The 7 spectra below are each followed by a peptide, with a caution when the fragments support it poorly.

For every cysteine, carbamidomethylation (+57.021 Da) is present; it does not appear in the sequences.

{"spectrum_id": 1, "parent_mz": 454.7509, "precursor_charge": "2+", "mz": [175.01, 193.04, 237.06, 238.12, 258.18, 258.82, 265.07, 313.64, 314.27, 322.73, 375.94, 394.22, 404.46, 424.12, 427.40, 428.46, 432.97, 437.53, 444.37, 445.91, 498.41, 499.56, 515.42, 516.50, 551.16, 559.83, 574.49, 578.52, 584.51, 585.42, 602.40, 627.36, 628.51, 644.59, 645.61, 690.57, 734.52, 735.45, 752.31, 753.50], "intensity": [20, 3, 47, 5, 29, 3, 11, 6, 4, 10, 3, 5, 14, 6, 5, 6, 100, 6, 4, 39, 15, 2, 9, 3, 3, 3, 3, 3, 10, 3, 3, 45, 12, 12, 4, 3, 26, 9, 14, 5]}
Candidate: TYEALRR
Certainty: secure, 99%
Modified residues: none
Theoretical neutral mass: 907.4876 Da
Bond coverage: 6 of 6
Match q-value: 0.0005
Protein: Roquin-1 (RC3H1, Q5TC82)
Species: Homo sapiens
Fragment matches:
m/z 175.01: y1
m/z 237.06: a2
m/z 258.18: y4 2+
m/z 265.07: b2
m/z 322.73: y5 2+
m/z 394.22: b3
m/z 404.46: y6 2+
m/z 427.40: y3-NH3
m/z 444.37: y3
m/z 445.91: precursor-H2O 2+
m/z 498.41: y4-NH3
m/z 499.56: y4-NH3 M+1
m/z 515.42: y4
m/z 516.50: y4 M+1
m/z 578.52: b5
m/z 627.36: y5-NH3
m/z 628.51: y5-NH3 M+1
m/z 644.59: y5
m/z 645.61: y5 M+1
m/z 734.52: b6
m/z 735.45: b6 M+1

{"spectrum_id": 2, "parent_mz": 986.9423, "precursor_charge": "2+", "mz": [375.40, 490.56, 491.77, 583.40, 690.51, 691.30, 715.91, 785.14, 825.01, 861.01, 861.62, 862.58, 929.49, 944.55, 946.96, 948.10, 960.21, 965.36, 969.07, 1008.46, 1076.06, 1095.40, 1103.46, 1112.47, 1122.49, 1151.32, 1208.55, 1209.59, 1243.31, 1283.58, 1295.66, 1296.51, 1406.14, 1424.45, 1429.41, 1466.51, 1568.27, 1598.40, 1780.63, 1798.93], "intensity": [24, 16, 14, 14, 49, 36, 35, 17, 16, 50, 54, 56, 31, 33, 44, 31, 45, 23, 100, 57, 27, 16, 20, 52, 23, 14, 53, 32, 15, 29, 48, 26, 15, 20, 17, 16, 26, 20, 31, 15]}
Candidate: SSTEGSESSIM[Oxidation]GNSIDTVR
Certainty: secure, 99%
Modified residues: oxidation on M11
Theoretical neutral mass: 1971.8691 Da
Bond coverage: 9 of 18
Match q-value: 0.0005
Protein: Centrosomal protein of 97 kDa (CEP97, Q8IW35)
Species: Homo sapiens
Fragment matches:
m/z 375.40: y3
m/z 490.56: y4
m/z 690.51: y6
m/z 785.14: y15 2+
m/z 861.62: y8
m/z 965.36: b10
m/z 1008.46: y9
m/z 1103.46: y10-H2O
m/z 1112.47: b11
m/z 1151.32: b12-H2O
m/z 1208.55: y11
m/z 1209.59: y11 M+1
m/z 1283.58: b13
m/z 1295.66: y12
m/z 1296.51: y12 M+1
m/z 1424.45: y13
m/z 1466.51: b15-NH3
m/z 1798.93: y17 or b18

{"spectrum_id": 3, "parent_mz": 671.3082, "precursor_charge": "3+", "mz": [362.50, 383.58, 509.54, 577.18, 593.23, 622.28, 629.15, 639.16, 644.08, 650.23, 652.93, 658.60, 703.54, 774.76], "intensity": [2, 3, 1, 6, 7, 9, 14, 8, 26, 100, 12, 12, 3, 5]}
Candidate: KGM[Oxidation]M[Oxidation]IDEADEFVAGPQNK
Certainty: uncertain, 60%
Fragment matches:
m/z 577.18: b10 2+
m/z 593.23: b5
m/z 644.08: y12-H2O 2+
m/z 650.23: b11 2+
m/z 652.93: y12 2+

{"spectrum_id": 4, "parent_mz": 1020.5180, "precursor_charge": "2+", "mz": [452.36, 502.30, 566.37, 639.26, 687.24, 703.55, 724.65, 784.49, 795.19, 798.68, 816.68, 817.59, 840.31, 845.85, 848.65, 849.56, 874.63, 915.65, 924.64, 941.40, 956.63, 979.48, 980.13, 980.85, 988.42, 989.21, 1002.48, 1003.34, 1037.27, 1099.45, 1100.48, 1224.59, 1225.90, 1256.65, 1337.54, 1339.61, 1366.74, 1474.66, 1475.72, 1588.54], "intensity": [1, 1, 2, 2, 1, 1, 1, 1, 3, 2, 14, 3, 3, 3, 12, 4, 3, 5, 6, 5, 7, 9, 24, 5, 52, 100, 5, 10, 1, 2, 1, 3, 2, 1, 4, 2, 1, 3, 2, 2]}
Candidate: TQDALQQRPSVLHNTGM[Oxidation]K
Certainty: secure, 99%
Modified residues: oxidation on M17
Theoretical neutral mass: 2039.0218 Da
Bond coverage: 6 of 17
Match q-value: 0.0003
Protein: Nuclear receptor corepressor 2 (NCOR2, Q9Y618)
Species: Homo sapiens
Fragment matches:
m/z 639.26: b6-H2O
m/z 848.65: y15 2+
m/z 941.40: b8
m/z 1002.48: y9
m/z 1099.45: y10
m/z 1100.48: y10 M+1
m/z 1224.59: b11
m/z 1337.54: b12
m/z 1474.66: b13
m/z 1475.72: b13 M+1

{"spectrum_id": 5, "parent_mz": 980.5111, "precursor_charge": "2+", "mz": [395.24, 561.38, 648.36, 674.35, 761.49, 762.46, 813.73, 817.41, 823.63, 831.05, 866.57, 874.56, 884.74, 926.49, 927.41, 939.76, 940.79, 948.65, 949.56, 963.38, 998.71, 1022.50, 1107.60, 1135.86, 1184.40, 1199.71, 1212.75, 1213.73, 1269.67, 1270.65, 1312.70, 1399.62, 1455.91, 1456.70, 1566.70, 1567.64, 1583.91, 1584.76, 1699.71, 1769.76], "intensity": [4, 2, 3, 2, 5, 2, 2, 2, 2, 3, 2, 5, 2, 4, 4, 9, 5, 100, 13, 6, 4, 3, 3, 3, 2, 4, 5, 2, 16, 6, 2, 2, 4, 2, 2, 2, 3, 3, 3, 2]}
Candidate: KTM[Oxidation]QGEGPQLLLSEAVSR
Certainty: probable, 90%
Modified residues: oxidation on M3
Theoretical neutral mass: 1959.0095 Da
Bond coverage: 8 of 17
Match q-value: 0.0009
Protein: Large proline-rich protein BAG6 (BAG6, P46379)
Species: Homo sapiens
Fragment matches:
m/z 561.38: y5
m/z 648.36: y6
m/z 674.35: b6-NH3
m/z 761.49: y7
m/z 762.46: y7 M+1
m/z 817.41: a8
m/z 874.56: y8
m/z 1199.71: b11
m/z 1212.75: y11
m/z 1213.73: y11 M+1
m/z 1269.67: y12
m/z 1270.65: y12 M+1
m/z 1312.70: b12
m/z 1455.91: y14
m/z 1583.91: y15
m/z 1584.76: y15 M+1

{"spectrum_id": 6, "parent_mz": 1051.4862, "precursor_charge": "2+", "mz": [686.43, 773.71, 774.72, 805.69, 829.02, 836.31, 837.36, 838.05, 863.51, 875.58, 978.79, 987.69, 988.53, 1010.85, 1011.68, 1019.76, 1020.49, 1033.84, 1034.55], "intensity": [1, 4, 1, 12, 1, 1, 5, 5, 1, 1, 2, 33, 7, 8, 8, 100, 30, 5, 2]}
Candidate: ILSDM[Oxidation]RSQYEVM[Oxidation]AEQNR
Certainty: uncertain, 60%
Fragment matches:
m/z 837.36: y13 2+

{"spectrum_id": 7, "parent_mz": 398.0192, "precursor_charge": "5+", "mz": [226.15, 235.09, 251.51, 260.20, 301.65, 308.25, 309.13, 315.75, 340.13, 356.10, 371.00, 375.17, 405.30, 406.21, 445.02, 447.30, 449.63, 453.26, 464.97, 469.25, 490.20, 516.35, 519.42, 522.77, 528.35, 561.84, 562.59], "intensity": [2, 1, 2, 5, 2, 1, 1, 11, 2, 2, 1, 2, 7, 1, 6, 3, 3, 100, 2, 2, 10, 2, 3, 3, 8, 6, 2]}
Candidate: LPPPPQPHPSLDELHRR
Certainty: probable, 90%
Modified residues: none
Theoretical neutral mass: 1985.0595 Da
Bond coverage: 3 of 16
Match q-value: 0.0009
Protein: Roquin-1 (RC3H1, Q5TC82)
Species: Homo sapiens
Fragment matches:
m/z 315.75: b6 2+
m/z 405.30: b4
m/z 406.21: b4 M+1
m/z 453.26: y11 3+
m/z 561.84: y9 2+

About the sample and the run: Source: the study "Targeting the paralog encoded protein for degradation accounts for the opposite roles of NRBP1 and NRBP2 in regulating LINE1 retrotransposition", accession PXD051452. The sample was prepared from Homo sapiens. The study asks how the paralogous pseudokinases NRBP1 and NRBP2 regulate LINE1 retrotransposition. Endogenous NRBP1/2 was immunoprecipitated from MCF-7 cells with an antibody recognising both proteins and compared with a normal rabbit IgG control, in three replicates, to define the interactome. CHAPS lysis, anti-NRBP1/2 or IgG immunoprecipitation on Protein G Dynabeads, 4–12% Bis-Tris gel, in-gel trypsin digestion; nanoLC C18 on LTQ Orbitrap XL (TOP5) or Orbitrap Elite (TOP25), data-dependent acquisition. Digested with trypsin. The fragment scans are low resolution (about ±0.5 m/z).